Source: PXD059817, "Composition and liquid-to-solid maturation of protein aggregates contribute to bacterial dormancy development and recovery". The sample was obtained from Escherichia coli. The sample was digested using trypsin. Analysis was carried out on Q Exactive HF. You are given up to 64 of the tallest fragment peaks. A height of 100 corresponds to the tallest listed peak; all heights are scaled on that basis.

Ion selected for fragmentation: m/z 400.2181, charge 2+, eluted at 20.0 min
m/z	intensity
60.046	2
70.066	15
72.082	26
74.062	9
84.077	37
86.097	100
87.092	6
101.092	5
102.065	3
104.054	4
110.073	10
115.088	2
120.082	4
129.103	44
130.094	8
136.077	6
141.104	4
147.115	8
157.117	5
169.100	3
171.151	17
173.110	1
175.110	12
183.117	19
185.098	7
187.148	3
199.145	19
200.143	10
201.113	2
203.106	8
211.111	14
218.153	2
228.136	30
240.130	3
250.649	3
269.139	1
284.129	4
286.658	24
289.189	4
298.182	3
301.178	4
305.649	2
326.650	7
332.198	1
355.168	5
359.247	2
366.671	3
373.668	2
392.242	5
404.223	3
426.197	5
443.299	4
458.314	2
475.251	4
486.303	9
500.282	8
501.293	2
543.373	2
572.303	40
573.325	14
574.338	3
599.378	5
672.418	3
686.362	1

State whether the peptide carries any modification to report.
The answer is no.

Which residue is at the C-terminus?
That is lysine (K).

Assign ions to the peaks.
70.07: P immonium, 86.10: L/I immonium, 129.10: y(1)-H2O, 141.10: internal PA-CO, 147.12: y(1), 169.10: internal PA, 200.14: a(2), 211.11: b(2)-NH3, 218.15: y(2), 228.14: b(2), 284.13: internal PAD, 286.66: y(6)^2+, 289.19: y(3), 404.22: y(4), 475.25: y(5), 572.30: y(6), 686.36: y(7)

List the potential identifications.
LNPADAAK
Reliability: 99%